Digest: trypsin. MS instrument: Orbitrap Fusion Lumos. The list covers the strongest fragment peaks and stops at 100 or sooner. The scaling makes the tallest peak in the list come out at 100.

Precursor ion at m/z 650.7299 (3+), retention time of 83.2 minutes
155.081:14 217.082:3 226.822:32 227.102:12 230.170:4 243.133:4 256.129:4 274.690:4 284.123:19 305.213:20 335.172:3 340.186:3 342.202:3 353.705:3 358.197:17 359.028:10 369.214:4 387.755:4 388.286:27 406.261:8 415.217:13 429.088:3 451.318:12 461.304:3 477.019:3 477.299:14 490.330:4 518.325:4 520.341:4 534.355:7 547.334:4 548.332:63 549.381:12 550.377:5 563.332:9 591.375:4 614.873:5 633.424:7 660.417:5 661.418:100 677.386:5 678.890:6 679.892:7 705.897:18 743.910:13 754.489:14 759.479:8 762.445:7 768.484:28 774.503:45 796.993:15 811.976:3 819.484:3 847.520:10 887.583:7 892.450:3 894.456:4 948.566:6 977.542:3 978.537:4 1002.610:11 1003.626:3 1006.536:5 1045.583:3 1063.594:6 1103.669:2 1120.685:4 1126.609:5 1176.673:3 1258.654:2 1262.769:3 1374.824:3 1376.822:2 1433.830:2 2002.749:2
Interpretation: [TMTpro]-TAAILLDTK[TMTpro]GPEI
Confidence: 99%
Theoretical neutral mass: 1949.1694 Da
Precursor mass error: -0.8 ppm
Explained intensity: 62%
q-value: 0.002
Measured neutral mass: 1949.168 Da
Specificity: one end was not made by the enzyme
Identified fragments: [(155.081, "int. GP"), (217.082, "int. DT"), (227.102, "int. PE"), (243.133, "y2-H2O"), (284.123, "int. GPE"), (305.213, "intact tag"), (340.186, "y3-H2O"), (342.202, "int. LLD"), (358.197, "y3"), (406.261, "b1"), (415.217, "y4"), (477.299, "b2"), (490.330, "int. K[TMTpro]G"), (520.341, "a3"), (534.355, "int. TK[TMTpro]"), (548.332, "b3"), (591.375, "int. TK[TMTpro]G"), (633.424, "a4"), (661.418, "b4"), (759.479, "b9-H2O++"), (768.484, "b9++"), (774.503, "b5"), (796.993, "b10++"), (847.520, "y5"), (887.583, "b6"), (948.566, "y6"), (1002.610, "b7"), (1045.583, "y7-H2O"), (1063.594, "y7"), (1103.669, "b8"), (1176.673, "y8")]